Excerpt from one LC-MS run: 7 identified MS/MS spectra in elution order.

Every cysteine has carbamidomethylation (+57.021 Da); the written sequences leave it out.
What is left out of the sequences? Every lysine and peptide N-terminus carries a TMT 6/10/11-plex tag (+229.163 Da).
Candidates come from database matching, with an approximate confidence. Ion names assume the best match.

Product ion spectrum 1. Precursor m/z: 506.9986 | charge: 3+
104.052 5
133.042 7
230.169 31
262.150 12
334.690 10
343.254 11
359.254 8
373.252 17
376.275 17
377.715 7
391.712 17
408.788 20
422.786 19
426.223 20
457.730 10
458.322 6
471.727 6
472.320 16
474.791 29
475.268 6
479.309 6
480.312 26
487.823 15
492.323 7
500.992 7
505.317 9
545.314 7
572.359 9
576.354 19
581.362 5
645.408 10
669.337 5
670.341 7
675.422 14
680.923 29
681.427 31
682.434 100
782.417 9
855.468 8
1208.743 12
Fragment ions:
376.28: y1
505.32: y2
576.35: y3
675.42: y4
373.25: b3^2
422.79: b4^2
472.32: b5^2
572.36: b7^2
500.99: precursor-18^3
230.17: tag ion
Interpretation: KGTVVAEK
Probability correct: 0.99
Monoisotopic mass: 1517.9750 Da; Backbone bonds with an ion: 5 of 7

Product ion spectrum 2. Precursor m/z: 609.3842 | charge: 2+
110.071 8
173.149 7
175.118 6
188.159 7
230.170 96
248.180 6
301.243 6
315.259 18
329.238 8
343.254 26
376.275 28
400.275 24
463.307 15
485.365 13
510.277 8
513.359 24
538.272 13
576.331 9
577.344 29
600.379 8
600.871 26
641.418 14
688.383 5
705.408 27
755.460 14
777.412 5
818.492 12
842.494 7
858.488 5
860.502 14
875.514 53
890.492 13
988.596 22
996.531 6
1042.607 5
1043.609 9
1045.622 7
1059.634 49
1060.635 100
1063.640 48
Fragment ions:
376.28: y1
463.31: y2
705.41: y4
818.49: y5
875.51: y6
343.25: b1
400.28: b2
513.36: b3
641.42: b4
755.46: b5
842.49: b6
688.38: y4-17
858.49: y6-17
315.26: a1
485.37: a3
600.38: precursor-18^2
600.87: precursor-17^2
230.17: tag ion
Interpretation: LGIQNSK
Probability correct: 0.99
Monoisotopic mass: 1216.7545 Da; Backbone bonds with an ion: 6 of 6

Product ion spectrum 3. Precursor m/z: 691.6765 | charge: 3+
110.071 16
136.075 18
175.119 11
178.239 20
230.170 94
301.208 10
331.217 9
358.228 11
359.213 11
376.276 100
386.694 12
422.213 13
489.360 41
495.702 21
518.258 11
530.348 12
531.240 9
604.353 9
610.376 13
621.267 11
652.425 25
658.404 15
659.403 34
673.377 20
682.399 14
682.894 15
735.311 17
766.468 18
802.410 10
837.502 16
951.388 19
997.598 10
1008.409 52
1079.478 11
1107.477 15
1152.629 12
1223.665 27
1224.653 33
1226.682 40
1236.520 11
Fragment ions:
376.28: y1
489.36: y2
652.43: y3
766.47: y4
837.50: y5
358.23: b1
518.26: b2
735.31: b4
951.39: b6
1008.41: b7
1107.48: b8
1236.52: b9
1079.48: a8
136.08: imm Y
230.17: tag ion
Interpretation: QCCGTDGVEANYIK
Probability correct: 0.99
Monoisotopic mass: 2072.0073 Da; Backbone bonds with an ion: 11 of 13

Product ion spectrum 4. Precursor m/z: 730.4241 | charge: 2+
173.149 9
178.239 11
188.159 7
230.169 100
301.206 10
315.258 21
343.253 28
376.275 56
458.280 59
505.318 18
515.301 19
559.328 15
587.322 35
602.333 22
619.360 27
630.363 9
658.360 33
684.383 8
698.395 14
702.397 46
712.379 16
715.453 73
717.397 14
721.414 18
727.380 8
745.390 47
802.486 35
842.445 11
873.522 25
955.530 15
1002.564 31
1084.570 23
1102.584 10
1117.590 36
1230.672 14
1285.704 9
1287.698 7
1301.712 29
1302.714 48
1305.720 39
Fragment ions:
376.28: y1
505.32: y2
715.45: y4
802.49: y5
873.52: y6
1002.56: y7
1117.59: y8
343.25: b1
458.28: b2
587.32: b3
658.36: b4
745.39: b5
842.45: b6
955.53: b7
1084.57: b8
727.38: b5-18
315.26: a1
559.33: a3
630.36: a4
717.40: a5
721.41: precursor-18^2
230.17: tag ion
Interpretation: IDEASPLEK
Probability correct: 0.99
Monoisotopic mass: 1458.8336 Da; Backbone bonds with an ion: 8 of 8

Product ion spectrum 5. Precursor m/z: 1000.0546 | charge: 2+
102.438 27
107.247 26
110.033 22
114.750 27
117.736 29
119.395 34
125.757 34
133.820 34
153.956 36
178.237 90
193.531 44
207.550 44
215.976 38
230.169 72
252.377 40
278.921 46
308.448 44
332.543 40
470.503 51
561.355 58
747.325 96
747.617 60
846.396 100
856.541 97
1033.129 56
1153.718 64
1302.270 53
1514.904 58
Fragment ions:
561.36: y3
856.54: y6
1153.72: y9
747.33: b4
846.40: b5
230.17: tag ion
Interpretation: CNNEVPTVPVVGQK
Probability correct: 0.90
Monoisotopic mass: 1998.0974 Da; Backbone bonds with an ion: 4 of 13

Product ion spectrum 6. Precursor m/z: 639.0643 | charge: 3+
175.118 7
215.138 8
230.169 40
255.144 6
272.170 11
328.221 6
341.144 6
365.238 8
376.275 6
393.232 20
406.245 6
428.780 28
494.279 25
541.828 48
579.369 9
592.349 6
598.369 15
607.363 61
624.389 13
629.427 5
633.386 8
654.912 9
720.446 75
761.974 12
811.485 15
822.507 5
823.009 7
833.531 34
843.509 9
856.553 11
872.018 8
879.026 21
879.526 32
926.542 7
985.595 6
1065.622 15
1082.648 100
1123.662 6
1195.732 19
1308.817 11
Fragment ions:
175.12: y1
272.17: y2
629.43: y3
856.55: y5
428.78: y5^2
985.60: y6
1082.65: y7
541.83: y7^2
1195.73: y8
598.37: y8^2
1308.82: y9
654.91: y9^2
761.97: y11^2
393.23: b1
494.28: b2
607.36: b3
720.45: b4
833.53: b5
822.51: b10^2
255.14: y2-17
1065.62: y7-17
365.24: a1
579.37: a3
633.39: precursor-17^3
215.14: internal TI
328.22: internal TII
341.14: internal PEN
811.49: internal PENLK
230.17: tag ion
823.01: b10^2+i
Interpretation: YTIIIPENLKPR
Probability correct: 0.99
Monoisotopic mass: 1914.1708 Da; Backbone bonds with an ion: 10 of 11

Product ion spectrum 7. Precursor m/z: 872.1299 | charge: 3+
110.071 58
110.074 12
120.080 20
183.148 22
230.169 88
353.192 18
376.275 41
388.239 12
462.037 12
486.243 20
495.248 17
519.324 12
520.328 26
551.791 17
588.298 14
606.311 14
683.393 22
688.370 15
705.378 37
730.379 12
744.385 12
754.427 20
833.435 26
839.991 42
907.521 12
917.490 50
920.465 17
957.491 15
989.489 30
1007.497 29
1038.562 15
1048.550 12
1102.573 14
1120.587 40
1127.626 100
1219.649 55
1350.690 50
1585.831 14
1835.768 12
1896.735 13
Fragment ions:
376.28: y1
520.33: y3
683.39: y4
754.43: y5
917.49: y6
1127.63: y8
1048.55: y17^2
388.24: b2
606.31: b4
705.38: b5
833.44: b6
920.47: b7
1007.50: b8
1120.59: b9
1219.65: b10
1350.69: b11
744.39: b12^2
588.30: b4-18
989.49: b8-18
1102.57: b9-18
957.49: b16-18^2
110.07: imm H
230.17: tag ion
Interpretation: SAMSVQSSLVMHPIYAYGSK
Probability correct: 0.99
Monoisotopic mass: 2613.3701 Da; Backbone bonds with an ion: 16 of 19

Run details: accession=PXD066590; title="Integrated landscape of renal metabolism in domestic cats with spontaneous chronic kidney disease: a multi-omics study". The sample was obtained from Felis catus. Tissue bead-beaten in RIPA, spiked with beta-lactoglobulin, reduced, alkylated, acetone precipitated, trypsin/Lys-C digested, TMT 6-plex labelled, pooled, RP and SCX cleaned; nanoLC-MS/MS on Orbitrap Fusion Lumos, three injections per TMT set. The proteins had been digested by trypsin. Mass spectrometer: Orbitrap Fusion Lumos.